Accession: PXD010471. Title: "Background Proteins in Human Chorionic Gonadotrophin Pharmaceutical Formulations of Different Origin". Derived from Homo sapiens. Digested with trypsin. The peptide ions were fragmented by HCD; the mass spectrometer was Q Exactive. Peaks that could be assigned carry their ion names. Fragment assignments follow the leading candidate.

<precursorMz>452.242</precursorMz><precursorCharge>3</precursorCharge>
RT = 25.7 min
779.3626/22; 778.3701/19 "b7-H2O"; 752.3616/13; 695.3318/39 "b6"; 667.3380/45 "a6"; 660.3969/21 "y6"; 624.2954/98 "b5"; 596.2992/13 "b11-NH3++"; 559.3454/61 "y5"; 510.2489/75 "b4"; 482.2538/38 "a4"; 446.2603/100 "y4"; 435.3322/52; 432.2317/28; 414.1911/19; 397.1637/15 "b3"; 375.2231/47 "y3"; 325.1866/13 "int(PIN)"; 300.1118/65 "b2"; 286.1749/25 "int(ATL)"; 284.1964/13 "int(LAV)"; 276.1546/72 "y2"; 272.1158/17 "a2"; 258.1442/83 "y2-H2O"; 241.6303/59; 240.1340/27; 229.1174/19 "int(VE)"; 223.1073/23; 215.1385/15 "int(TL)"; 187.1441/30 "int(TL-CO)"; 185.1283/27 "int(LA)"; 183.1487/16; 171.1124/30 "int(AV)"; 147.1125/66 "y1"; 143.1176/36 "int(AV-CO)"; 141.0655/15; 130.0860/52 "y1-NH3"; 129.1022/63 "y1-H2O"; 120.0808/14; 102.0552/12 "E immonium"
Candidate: C[Pyro-carbamidomethyl]RPINATLAVEK, 0.75
Precursor neutral mass: 1353.704 Da